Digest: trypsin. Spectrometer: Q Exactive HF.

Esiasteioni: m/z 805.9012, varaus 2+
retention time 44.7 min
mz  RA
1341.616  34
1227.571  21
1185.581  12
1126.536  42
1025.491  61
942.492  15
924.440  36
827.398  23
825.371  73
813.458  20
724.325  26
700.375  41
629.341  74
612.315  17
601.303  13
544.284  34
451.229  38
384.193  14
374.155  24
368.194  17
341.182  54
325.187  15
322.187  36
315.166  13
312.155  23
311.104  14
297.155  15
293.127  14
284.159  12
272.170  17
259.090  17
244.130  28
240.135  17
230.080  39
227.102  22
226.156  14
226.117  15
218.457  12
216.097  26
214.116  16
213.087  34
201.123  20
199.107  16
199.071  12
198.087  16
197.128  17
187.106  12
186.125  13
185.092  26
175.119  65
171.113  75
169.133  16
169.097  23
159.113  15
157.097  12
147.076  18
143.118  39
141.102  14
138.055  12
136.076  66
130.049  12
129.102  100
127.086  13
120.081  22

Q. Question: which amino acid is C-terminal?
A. Arginine, symbol R.

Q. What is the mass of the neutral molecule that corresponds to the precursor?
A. 1609.788 Da, from (m/z − 1.00728) × 2.

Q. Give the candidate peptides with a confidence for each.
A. VAVNTTTVTASDEFR
Posterior probability: 99%
Alternatives: none in contention

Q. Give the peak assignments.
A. y1 175.119, y2 322.187, y3 451.229, y6 724.325, y7 825.371, y8 924.440, y9 1025.491, y10 1126.536, y12 1341.616, b2 171.113, a2 143.118, int(VNT-18) 297.155, int(VNT) 315.166, imm. F 120.081

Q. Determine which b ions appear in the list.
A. b2.

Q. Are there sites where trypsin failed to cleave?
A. No missed cleavages.

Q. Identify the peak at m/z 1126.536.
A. What appears at m/z 1126.536 is y10, namely the last 10 residues (TTVTASDEFR), charge 1+.

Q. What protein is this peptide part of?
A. Aha1 domain family (Aud_007216, A0A8E0V0S3, Aspergillus udagawae), residues 187 to 201; number of other genes with the same peptide: 5.